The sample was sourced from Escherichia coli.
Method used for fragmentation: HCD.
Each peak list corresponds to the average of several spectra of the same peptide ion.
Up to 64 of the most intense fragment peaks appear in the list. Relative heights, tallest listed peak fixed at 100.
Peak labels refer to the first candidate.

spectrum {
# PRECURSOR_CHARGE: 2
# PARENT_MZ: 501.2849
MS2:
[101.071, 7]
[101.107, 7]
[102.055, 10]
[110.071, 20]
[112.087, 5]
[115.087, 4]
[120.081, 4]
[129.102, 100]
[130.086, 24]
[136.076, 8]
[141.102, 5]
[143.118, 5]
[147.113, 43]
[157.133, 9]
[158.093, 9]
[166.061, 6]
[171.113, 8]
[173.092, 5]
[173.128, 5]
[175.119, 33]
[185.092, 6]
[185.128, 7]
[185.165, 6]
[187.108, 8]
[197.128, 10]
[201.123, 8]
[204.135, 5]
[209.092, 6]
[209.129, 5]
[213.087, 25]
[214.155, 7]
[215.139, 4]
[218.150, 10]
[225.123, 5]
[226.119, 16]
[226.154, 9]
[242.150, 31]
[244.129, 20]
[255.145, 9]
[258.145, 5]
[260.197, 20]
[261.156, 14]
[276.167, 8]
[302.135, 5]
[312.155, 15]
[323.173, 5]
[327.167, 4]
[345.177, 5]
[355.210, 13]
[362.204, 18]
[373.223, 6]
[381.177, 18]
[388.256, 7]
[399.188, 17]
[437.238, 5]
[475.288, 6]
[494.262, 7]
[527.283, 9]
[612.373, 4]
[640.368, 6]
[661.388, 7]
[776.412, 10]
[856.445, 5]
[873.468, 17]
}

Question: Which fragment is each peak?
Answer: y1 +K = 147.113, y2 +N = 261.156, y3 +T = 362.204, y4 +I = 475.288, y6 +VS = 661.388, y7 +D = 776.412, y8 +P = 873.468, y8^2+ = 437.238, b2 +KP = 226.154, b5 +DVS = 527.283, b6 +I = 640.368, y1-H2O = 129.102, y1-NH3 = 130.086, y2-NH3 = 244.129, y3-NH3 = 345.177, y8-NH3 = 856.445, b2-NH3 = 209.129, b3-H2O = 323.173, a1 = 101.107, a6 = 612.373, int DVS = 302.135, int PDV = 312.155, int PDVS = 399.188

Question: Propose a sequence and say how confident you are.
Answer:
1. KPDVSITNK, confident, 99%

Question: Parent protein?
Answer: Prophage repressor CohE (cohE, P75974), residues 79 to 87.